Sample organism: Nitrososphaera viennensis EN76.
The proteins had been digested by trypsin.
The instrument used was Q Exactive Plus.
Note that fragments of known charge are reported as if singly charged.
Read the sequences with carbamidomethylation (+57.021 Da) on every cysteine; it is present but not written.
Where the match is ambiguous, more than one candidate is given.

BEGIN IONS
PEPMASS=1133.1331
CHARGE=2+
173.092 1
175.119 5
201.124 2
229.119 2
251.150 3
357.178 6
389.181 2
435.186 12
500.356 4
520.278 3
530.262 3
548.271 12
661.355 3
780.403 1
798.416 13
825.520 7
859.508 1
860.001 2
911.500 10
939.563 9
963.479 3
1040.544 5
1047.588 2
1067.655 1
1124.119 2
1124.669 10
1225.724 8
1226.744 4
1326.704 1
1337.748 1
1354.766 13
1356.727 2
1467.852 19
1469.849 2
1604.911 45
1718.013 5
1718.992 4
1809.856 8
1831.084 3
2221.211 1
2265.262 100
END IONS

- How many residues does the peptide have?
  Peptide length = 20 residues.

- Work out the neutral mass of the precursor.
  Multiplying (m/z − 1.00728) by 2 gives a neutral mass of 2264.252 Da.

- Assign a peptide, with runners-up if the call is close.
  1) TAFDIIHLETGKNPVELLVR - 0.99

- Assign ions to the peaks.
  173.092 is b2; 175.119 is y1; 201.124 is DI-CO internal; 229.119 is DI internal; 251.150 is IH internal; 435.186 is b4; 500.356 is y4; 520.278 is a5; 530.262 is b5-H2O; 548.271 is b5; 661.355 is b6; 780.403 is b7-H2O; 798.416 is b7; 825.520 is y7; 859.508 is y15++; 911.500 is b8; 939.563 is y8; 1040.544 is b9; 1067.655 is y9; 1124.119 is prec-H2O++; 1124.669 is y10; 1225.724 is y11; 1326.704 is b12; 1337.748 is y12-NH3; 1354.766 is y12; 1467.852 is y13; 1604.911 is y14; 1831.084 is y16; 2265.262 is prec

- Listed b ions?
  b2, b4, b5, b6, b7, b8, b9 and b12.

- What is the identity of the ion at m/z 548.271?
  The ion b5 gives the peak at m/z 548.271; it corresponds to the first 5 residues (TAFDI), charge 1+.

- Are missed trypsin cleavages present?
  1; cleavage was missed after K12.